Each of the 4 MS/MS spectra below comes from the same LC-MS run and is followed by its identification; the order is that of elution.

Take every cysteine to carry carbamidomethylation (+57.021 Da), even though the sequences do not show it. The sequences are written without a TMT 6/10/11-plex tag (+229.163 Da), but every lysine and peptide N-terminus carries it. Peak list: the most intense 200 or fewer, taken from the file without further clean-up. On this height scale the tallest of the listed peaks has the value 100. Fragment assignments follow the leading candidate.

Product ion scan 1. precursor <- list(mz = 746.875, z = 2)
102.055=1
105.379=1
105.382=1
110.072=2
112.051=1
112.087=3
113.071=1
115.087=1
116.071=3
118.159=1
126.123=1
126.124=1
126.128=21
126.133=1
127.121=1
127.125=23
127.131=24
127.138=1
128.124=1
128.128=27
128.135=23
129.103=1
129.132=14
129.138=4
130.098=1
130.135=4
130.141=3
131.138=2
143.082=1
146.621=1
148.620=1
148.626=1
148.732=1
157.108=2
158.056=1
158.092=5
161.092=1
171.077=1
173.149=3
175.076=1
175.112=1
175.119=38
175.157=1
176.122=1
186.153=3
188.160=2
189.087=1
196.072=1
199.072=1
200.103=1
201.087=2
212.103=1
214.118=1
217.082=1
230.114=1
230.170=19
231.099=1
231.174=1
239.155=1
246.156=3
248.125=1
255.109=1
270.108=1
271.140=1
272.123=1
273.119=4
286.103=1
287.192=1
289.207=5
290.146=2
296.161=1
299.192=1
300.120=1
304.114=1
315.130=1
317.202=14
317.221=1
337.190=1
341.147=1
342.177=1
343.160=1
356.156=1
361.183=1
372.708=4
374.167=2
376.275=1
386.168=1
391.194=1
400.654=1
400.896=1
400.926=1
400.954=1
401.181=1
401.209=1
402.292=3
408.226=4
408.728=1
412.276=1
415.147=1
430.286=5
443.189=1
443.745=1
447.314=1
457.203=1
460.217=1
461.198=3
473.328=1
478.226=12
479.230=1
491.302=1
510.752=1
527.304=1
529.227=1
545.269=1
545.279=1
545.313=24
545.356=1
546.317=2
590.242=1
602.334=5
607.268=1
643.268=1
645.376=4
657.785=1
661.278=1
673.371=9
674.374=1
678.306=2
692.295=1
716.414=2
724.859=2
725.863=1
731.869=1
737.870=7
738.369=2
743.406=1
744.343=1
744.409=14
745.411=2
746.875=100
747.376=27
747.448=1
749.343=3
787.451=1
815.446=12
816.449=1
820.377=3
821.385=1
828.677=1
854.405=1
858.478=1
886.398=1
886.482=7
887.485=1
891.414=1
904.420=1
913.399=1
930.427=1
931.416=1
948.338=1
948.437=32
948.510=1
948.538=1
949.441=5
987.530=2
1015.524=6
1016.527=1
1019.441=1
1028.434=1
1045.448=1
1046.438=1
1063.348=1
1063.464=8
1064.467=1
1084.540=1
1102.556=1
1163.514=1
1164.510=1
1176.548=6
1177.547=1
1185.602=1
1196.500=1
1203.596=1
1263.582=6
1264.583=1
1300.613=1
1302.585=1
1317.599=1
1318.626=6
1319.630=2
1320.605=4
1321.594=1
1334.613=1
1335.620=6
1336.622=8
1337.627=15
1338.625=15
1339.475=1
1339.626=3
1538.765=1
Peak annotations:
175.119 → y1
290.146 → y2
391.194 → y3
478.226 → y4
607.268 → y5
678.306 → y6
749.343 → y7
820.377 → y8
891.414 → y9
948.437 → y10
1063.464 → y11
1176.548 → y12
317.202 → b1
430.286 → b2
545.313 → b3
602.334 → b4
673.371 → b5
744.409 → b6
815.446 → b7
886.482 → b8
1015.524 → b9
1102.556 → b10
1203.596 → b11
1318.626 → b12
157.108 → y1-H2O
158.092 → y1-NH3
273.119 → y2-NH3
374.167 → y3-NH3
460.217 → y4-H2O
461.198 → y4-NH3
590.242 → y5-NH3
661.278 → y6-NH3
930.427 → y10-H2O
931.416 → y10-NH3
1045.448 → y11-H2O
1046.438 → y11-NH3
412.276 → b2-H2O
527.304 → b3-H2O
1084.540 → b10-H2O
1185.602 → b11-H2O
1300.613 → b12-H2O
289.207 → a1
402.292 → a2
645.376 → a5
716.414 → a6
787.451 → a7
987.530 → a9
737.870 → precursor-H2O 2+
746.875 → precursor 2+
115.087 → internal AA-CO
143.082 → internal AA
161.092 → internal ST-CO
171.077 → internal ST-H2O
189.087 → internal ST
199.072 → internal ES-H2O
200.103 → internal GAA
201.087 → internal AE
214.118 → internal AAA
217.082 → internal ES
271.140 → internal GAAA
272.123 → internal AAE
286.103 → internal STD-H2O
304.114 → internal STD
315.130 → internal DGAA
343.160 → internal AAAE
102.055 → immonium E
112.087 → immonium R-NH3
230.170 → intact tag
126.123 → tag reporter
126.124 → tag reporter
126.128 → tag reporter
126.133 → tag reporter
127.121 → tag reporter
127.125 → tag reporter
127.131 → tag reporter
127.138 → tag reporter
128.124 → tag reporter
128.128 → tag reporter
128.135 → tag reporter
129.132 → tag reporter
129.138 → tag reporter
130.135 → tag reporter
130.141 → tag reporter
131.138 → tag reporter
176.122 → y1 M+1
231.174 → intact tag M+1
479.230 → y4 M+1
546.317 → b3 M+1
674.374 → b5 M+1
738.369 → precursor-H2O 2+ M+1
745.411 → b6 M+1
747.376 → precursor 2+ M+1
816.449 → b7 M+1
821.385 → y8 M+1
887.485 → b8 M+1
949.441 → y10 M+1
1016.527 → b9 M+1
1064.467 → y11 M+1
1177.547 → y12 M+1
1319.630 → b12 M+1
ID: SLDGAAAAESTDR [99%]
Modified residues: only the fixed ones; Molecular formula: C57[13C]4H102N17[15N]O25; Share of listed intensity explained: 82%; Protein: Protein 4.1 (Epb41, A6ISR5)

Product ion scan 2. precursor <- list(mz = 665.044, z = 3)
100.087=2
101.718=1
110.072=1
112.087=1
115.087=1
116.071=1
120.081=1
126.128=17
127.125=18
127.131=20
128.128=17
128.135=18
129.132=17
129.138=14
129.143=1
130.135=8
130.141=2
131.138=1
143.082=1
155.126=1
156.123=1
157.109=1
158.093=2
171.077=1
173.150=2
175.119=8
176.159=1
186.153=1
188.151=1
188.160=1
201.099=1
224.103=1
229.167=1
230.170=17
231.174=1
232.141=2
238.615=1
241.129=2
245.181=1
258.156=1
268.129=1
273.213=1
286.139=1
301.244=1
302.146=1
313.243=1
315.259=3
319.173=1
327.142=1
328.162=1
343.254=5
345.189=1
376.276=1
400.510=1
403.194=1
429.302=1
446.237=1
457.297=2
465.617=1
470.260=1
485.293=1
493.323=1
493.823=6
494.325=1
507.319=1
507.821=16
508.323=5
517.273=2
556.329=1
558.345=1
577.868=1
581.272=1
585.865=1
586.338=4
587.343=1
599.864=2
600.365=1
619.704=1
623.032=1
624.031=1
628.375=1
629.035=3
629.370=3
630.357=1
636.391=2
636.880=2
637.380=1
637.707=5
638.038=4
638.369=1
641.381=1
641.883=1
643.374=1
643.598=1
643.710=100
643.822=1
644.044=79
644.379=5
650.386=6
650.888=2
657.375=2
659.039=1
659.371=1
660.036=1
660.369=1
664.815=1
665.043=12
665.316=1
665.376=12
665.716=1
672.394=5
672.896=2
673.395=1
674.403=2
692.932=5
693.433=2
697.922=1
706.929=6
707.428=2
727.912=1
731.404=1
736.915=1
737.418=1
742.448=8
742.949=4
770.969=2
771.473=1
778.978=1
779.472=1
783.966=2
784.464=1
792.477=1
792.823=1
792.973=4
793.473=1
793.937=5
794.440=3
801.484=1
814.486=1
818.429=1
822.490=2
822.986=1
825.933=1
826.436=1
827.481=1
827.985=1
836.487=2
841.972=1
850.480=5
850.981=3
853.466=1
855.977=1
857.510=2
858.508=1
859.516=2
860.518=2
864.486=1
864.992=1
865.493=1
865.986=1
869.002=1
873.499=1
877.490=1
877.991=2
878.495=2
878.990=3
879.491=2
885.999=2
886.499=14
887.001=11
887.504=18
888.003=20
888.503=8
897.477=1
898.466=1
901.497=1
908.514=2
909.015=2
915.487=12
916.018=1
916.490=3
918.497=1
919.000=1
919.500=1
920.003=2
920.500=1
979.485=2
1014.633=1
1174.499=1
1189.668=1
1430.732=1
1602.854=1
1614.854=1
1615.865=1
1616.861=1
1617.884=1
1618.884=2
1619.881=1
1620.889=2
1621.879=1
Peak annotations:
175.119 → y1
581.272 → y5
979.485 → y9
825.933 → y13 2+
343.254 → b1
457.297 → b2
586.338 → b3
657.375 → b4
1014.633 → b5
507.821 → b5 2+
599.864 → b7 2+
650.386 → b8 2+
706.929 → b9 2+
742.448 → b10 2+
792.973 → b11 2+
836.487 → b12 2+
157.109 → y1-H2O
158.093 → y1-NH3
258.156 → y2-CH4SO
345.189 → y3-CH4SO
446.237 → y4-CH4SO
517.273 → y5-CH4SO
630.357 → y6-CH4SO
731.404 → y7-CH4SO
915.487 → y9-CH4SO
793.937 → y13-CH4SO 2+
641.381 → b8-H2O 2+
697.922 → b9-H2O 2+
783.966 → b11-H2O 2+
827.481 → b12-H2O 2+
901.497 → b13-NH3 2+
315.259 → a1
429.302 → a2
558.345 → a3
643.710 → precursor-CH4SO 3+
659.039 → precursor-H2O 3+
665.043 → precursor 3+
268.129 → internal PST-H2O
286.139 → internal PST
470.260 → internal PSTIA
112.087 → immonium R-NH3
230.170 → intact tag
126.128 → tag reporter
127.125 → tag reporter
127.131 → tag reporter
128.128 → tag reporter
128.135 → tag reporter
129.132 → tag reporter
129.138 → tag reporter
129.143 → tag reporter
130.135 → tag reporter
130.141 → tag reporter
131.138 → tag reporter
231.174 → intact tag M+1
508.323 → b5 2+ M+1
587.343 → b3 M+1
600.365 → b7 2+ M+1
641.883 → b8-H2O 2+ M+1
644.044 → precursor-CH4SO 3+ M+1
644.379 → precursor-CH4SO 3+ M+2
650.888 → b8 2+ M+1
659.371 → precursor-H2O 3+ M+1
665.376 → precursor 3+ M+1
665.716 → precursor 3+ M+2
707.428 → b9 2+ M+1
742.949 → b10 2+ M+1
784.464 → b11-H2O 2+ M+1
793.473 → b11 2+ M+1
794.440 → y13-CH4SO 2+ M+1
826.436 → y13 2+ M+1
827.985 → b12-H2O 2+ M+1
916.490 → y9-CH4SO M+1
ID: LNEAKPSTIATSM[+15.9949]R [99%]
Modified residues: oxidation on M13; Molecular formula: C79[13C]8H151N21[15N]2O27S; Share of listed intensity explained: 69%

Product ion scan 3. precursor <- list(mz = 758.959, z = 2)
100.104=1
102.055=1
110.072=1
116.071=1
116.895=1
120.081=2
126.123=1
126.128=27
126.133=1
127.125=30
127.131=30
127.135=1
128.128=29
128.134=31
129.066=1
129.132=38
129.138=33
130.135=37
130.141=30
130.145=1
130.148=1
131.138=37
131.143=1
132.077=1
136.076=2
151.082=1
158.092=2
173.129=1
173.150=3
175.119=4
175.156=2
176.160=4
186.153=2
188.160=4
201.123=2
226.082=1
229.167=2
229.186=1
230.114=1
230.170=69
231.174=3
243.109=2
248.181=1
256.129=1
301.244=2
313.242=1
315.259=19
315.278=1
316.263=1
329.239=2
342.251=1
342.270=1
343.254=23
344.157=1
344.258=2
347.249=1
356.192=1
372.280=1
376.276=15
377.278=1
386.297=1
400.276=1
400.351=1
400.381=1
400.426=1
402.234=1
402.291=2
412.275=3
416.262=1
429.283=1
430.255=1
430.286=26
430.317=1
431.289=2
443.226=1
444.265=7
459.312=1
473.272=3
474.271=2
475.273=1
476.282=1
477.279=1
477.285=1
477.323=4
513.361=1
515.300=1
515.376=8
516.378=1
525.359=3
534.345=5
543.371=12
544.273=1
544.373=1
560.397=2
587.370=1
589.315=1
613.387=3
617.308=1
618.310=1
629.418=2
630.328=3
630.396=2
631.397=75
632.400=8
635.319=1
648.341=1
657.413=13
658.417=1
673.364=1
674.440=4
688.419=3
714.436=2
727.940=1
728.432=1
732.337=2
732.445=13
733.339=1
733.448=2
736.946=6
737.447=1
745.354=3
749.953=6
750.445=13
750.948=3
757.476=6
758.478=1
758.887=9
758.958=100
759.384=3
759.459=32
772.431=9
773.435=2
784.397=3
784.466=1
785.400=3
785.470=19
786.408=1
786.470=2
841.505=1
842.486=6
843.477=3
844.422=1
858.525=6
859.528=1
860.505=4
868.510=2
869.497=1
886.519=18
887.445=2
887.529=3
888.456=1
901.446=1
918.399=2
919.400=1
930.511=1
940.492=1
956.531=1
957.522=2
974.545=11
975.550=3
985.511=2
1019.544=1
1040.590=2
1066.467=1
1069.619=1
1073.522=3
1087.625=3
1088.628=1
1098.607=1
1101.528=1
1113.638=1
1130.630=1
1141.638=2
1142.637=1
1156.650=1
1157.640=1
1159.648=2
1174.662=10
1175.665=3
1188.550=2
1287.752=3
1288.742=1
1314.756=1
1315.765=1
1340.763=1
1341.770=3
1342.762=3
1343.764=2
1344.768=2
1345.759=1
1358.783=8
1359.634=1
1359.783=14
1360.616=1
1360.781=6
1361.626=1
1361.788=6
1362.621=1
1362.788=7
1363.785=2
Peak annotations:
376.276 → y1
477.323 → y2
534.345 → y3
631.397 → y4
732.445 → y5
860.505 → y6
974.545 → y7
1087.625 → y8
1174.662 → y9
343.254 → b1
430.286 → b2
543.371 → b3
657.413 → b4
785.470 → b5
886.519 → b6
1040.590 → b8
1141.638 → b9
459.312 → y2-H2O
613.387 → y4-H2O
714.436 → y5-H2O
842.486 → y6-H2O
843.477 → y6-NH3
956.531 → y7-H2O
957.522 → y7-NH3
1069.619 → y8-H2O
1156.650 → y9-H2O
1157.640 → y9-NH3
412.275 → b2-H2O
525.359 → b3-H2O
868.510 → b6-H2O
869.497 → b6-NH3
315.259 → a1
402.291 → a2
515.376 → a3
629.418 → a4
757.476 → a5
858.525 → a6
749.953 → precursor-H2O 2+
750.445 → precursor-NH3 2+
758.958 → precursor 2+
173.129 → internal SI-CO
201.123 → internal SI
230.114 → internal QT
243.109 → internal NQ
256.129 → internal TPG
344.157 → internal NQT
356.192 → internal INQ
443.226 → internal SINQ
230.170 → intact tag
126.123 → tag reporter
126.128 → tag reporter
126.133 → tag reporter
127.125 → tag reporter
127.131 → tag reporter
127.135 → tag reporter
128.128 → tag reporter
128.134 → tag reporter
129.132 → tag reporter
129.138 → tag reporter
130.135 → tag reporter
130.141 → tag reporter
130.145 → tag reporter
130.148 → tag reporter
131.138 → tag reporter
131.143 → tag reporter
231.174 → intact tag M+1
316.263 → a1 M+1
344.258 → b1 M+1
377.278 → y1 M+1
431.289 → b2 M+1
516.378 → a3 M+1
544.373 → b3 M+1
632.400 → y4 M+1
658.417 → b4 M+1
733.448 → y5 M+1
750.948 → precursor-NH3 2+ M+1
758.478 → a5 M+1
759.459 → precursor 2+ M+1
786.470 → b5 M+1
859.528 → a6 M+1
887.529 → b6 M+1
975.550 → y7 M+1
1088.628 → y8 M+1
1142.637 → b9 M+1
1175.665 → y9 M+1
ID: ISINQTPGTK [99%]
Modified residues: only the fixed ones; Molecular formula: C61[13C]8H119N15[15N]2O20; Share of listed intensity explained: 81%

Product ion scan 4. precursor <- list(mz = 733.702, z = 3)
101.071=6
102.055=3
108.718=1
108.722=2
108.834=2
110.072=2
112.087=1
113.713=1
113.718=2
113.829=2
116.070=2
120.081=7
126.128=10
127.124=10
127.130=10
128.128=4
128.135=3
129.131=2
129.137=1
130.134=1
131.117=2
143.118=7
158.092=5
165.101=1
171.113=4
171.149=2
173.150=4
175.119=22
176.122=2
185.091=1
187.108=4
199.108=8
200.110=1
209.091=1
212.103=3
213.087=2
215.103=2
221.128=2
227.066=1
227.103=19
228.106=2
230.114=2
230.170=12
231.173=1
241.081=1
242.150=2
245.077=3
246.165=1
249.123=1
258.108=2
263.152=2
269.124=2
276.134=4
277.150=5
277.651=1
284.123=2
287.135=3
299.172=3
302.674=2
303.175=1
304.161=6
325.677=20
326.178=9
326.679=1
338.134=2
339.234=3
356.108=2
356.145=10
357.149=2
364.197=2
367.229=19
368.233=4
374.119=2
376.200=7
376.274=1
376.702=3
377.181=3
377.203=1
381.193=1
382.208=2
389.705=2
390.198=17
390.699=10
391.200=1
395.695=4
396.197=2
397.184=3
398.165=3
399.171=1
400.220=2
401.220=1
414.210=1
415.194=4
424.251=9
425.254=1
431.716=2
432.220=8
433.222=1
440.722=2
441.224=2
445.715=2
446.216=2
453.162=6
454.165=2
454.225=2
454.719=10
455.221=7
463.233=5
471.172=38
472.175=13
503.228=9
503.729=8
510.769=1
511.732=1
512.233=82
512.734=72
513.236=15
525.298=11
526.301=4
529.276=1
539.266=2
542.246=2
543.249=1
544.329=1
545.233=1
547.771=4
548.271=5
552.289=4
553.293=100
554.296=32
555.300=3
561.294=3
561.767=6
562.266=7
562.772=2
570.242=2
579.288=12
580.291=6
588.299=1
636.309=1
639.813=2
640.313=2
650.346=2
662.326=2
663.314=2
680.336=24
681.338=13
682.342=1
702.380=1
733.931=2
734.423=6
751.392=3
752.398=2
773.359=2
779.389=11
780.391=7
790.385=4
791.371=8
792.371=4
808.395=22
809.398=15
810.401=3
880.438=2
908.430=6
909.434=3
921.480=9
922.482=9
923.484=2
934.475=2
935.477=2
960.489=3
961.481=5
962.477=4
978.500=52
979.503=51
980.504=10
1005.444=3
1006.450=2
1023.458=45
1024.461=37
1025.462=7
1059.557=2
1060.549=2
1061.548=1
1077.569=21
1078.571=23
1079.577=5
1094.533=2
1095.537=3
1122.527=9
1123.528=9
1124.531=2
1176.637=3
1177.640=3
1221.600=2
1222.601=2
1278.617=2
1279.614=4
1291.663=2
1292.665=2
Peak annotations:
175.119 → y1
304.161 → y2
432.220 → y3
579.288 → y4
680.336 → y5
808.395 → y6
921.480 → y7
978.500 → y8
1077.569 → y9
1176.637 → y10
1291.663 → y11
367.229 → b1
424.251 → b2
553.293 → b3
277.150 → b3 2+
650.346 → b4
325.677 → b4 2+
779.389 → b5
390.198 → b5 2+
908.430 → b6
454.719 → b6 2+
1023.458 → b7
512.233 → b7 2+
1122.527 → b8
561.767 → b8 2+
1221.600 → b9
1278.617 → b10
639.813 → b10 2+
158.092 → y1-NH3
287.135 → y2-NH3
414.210 → y3-H2O
415.194 → y3-NH3
562.266 → y4-NH3
662.326 → y5-H2O
663.314 → y5-NH3
790.385 → y6-H2O
791.371 → y6-NH3
395.695 → y6-H2O 2+
960.489 → y8-H2O
961.481 → y8-NH3
1059.557 → y9-H2O
1060.549 → y9-NH3
381.193 → b5-H2O 2+
445.715 → b6-H2O 2+
1005.444 → b7-H2O
503.228 → b7-H2O 2+
339.234 → a1
525.298 → a3
751.392 → a5
880.438 → a6
1094.533 → a8
143.118 → internal GL-CO
171.113 → internal GL
187.108 → internal DV-CO
199.108 → internal EP-CO
209.091 → internal EP-H2O
212.103 → internal QT-H2O
215.103 → internal DV
221.128 → internal TF-CO
227.066 → internal ED-H2O
227.103 → internal EP
230.114 → internal QT
242.150 → internal LQ
245.077 → internal ED
249.123 → internal TF
258.108 → internal QE
276.134 → internal FQ
284.123 → internal GEP
299.172 → internal GLQ
338.134 → internal EPE-H2O
356.108 → internal EED-H2O
356.145 → internal EPE
374.119 → internal EED
377.181 → internal QTF
400.220 → internal GLQT
471.172 → internal PEED
570.242 → internal PEEDV
101.071 → immonium Q
102.055 → immonium E
110.072 → immonium H
112.087 → immonium R-NH3
120.081 → immonium F
230.170 → intact tag
126.128 → tag reporter
127.124 → tag reporter
127.130 → tag reporter
128.128 → tag reporter
128.135 → tag reporter
129.131 → tag reporter
129.137 → tag reporter
130.134 → tag reporter
176.122 → y1 M+1
200.110 → internal EP-CO M+1
228.106 → internal EP M+1
231.173 → intact tag M+1
277.651 → b3 2+ M+1
326.178 → b4 2+ M+1
326.679 → b4 2+ M+2
357.149 → internal EPE M+1
368.233 → b1 M+1
390.699 → b5 2+ M+1
391.200 → b5 2+ M+2
396.197 → y6-H2O 2+ M+1
425.254 → b2 M+1
433.222 → y3 M+1
446.216 → b6-H2O 2+ M+1
455.221 → b6 2+ M+1
472.175 → internal PEED M+1
503.729 → b7-H2O 2+ M+1
512.734 → b7 2+ M+1
513.236 → b7 2+ M+2
526.301 → a3 M+1
554.296 → b3 M+1
555.300 → b3 M+2
580.291 → y4 M+1
640.313 → b10 2+ M+1
681.338 → y5 M+1
682.342 → y5 M+2
752.398 → a5 M+1
780.391 → b5 M+1
792.371 → y6-NH3 M+1
809.398 → y6 M+1
810.401 → y6 M+2
909.434 → b6 M+1
922.482 → y7 M+1
923.484 → y7 M+2
962.477 → y8-NH3 M+1
979.503 → y8 M+1
980.504 → y8 M+2
1006.450 → b7-H2O M+1
1024.461 → b7 M+1
1025.462 → b7 M+2
1061.548 → y9-NH3 M+1
1078.571 → y9 M+1
1079.577 → y9 M+2
1095.537 → a8 M+1
1123.528 → b8 M+1
1124.531 → b8 M+2
1177.640 → y10 M+1
1222.601 → b9 M+1
1279.614 → b10 M+1
1292.665 → y11 M+1
ID: HGEPEEDVVGLQTFQER [99%]
Modified residues: only the fixed ones; Molecular formula: C92[13C]4H148N25[15N]O33; Share of listed intensity explained: 91%; Protein: Nuclear pore complex protein Nup155 (Nup155, P37199)

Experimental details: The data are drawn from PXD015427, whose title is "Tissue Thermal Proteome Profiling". The sample derives from Rattus norvegicus. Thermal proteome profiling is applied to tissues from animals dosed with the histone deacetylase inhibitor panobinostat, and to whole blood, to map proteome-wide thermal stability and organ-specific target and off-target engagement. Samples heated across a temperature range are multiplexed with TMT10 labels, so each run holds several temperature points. Proteolytic enzyme: trypsin. Note that the data were acquired on Q Exactive with HCD fragmentation.